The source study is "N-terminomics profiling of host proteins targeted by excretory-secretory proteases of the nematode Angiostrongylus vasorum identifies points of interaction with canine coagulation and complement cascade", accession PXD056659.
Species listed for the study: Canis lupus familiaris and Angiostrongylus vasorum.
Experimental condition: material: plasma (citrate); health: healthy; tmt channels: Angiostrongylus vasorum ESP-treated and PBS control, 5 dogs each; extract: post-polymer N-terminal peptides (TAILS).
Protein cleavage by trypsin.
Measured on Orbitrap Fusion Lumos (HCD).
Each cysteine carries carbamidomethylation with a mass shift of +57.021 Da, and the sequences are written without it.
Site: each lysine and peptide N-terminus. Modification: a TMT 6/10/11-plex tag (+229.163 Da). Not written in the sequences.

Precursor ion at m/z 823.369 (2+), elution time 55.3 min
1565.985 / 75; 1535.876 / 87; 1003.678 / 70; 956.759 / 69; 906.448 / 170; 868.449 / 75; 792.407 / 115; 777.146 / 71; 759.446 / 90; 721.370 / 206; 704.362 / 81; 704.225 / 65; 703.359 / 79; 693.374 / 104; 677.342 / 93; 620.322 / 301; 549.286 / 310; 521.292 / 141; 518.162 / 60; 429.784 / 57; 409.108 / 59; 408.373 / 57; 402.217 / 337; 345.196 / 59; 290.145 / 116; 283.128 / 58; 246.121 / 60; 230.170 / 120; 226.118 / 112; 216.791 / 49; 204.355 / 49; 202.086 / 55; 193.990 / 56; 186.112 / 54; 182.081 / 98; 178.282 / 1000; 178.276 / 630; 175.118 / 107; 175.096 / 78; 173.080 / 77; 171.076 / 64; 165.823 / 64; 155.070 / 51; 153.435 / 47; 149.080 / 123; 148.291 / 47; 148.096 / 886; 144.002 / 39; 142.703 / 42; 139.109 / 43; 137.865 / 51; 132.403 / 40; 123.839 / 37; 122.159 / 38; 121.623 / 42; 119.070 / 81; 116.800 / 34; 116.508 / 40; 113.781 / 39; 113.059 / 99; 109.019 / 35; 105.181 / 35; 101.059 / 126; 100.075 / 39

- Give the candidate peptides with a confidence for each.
  GDFATANNNDNTY (99%)

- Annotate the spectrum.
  {"182.081": "y1", "230.170": "intact tag", "283.128": "y2", "402.217": "b2", "521.292": "a3", "549.286": "b3", "620.322": "b4", "693.374": "a5", "703.359": "b5-H2O", "721.370": "b5", "792.407": "b6", "906.448": "b7"}

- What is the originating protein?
  Fibrinogen alpha chain (FGA, A0A8I3NBI4, Canis lupus), residues 115 to 127.